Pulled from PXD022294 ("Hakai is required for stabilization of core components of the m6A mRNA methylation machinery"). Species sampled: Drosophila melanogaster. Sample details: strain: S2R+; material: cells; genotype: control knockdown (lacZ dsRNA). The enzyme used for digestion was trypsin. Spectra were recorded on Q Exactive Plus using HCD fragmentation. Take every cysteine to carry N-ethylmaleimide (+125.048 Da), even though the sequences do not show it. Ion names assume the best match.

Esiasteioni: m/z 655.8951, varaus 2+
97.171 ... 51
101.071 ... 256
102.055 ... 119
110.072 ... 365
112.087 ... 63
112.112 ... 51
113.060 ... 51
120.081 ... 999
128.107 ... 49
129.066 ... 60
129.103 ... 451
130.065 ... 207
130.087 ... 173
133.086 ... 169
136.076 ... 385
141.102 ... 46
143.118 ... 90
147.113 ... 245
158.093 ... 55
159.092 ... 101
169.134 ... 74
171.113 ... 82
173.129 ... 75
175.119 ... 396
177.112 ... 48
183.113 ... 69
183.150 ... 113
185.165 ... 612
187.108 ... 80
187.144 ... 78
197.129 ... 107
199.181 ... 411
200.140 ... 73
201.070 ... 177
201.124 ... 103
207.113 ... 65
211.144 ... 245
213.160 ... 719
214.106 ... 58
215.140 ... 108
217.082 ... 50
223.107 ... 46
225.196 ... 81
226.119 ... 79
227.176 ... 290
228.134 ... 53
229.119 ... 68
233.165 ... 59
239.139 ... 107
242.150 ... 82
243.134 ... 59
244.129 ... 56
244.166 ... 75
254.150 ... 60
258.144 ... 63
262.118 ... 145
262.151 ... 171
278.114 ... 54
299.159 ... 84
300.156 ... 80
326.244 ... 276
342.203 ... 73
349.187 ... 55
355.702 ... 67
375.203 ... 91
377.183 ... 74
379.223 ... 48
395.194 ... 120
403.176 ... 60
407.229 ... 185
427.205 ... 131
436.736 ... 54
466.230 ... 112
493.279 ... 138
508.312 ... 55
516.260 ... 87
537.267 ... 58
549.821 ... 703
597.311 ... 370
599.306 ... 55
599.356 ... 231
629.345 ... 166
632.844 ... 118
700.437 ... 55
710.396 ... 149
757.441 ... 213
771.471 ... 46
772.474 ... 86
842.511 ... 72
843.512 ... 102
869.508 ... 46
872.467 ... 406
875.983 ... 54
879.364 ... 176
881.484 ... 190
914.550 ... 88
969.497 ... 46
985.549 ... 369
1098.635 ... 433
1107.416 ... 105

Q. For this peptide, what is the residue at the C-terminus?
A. Residue: arginine (R).

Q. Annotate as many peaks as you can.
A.
y1	175.119
y2	403.176
y3	516.260
y4	629.345
y5	757.441
y5^2	379.223
y6	872.467
y6^2	436.736
y7	985.549
y7^2	493.279
y8	1098.635
y8^2	549.821
y9^2	599.356
b2	213.160
b3	326.244
y1-NH3	158.093
a2	185.165
int LLD	342.203
R-NH3 immonium	112.087

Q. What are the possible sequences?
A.
1) LVLLDKLLCR	confident, 99%

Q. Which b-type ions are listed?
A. b2 and b3.

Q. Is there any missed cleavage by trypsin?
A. 1 missed: after K6.

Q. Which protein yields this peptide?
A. Chromodomain-helicase-DNA-binding protein 1 (Chd1, Q7KU24), residues 838 to 847.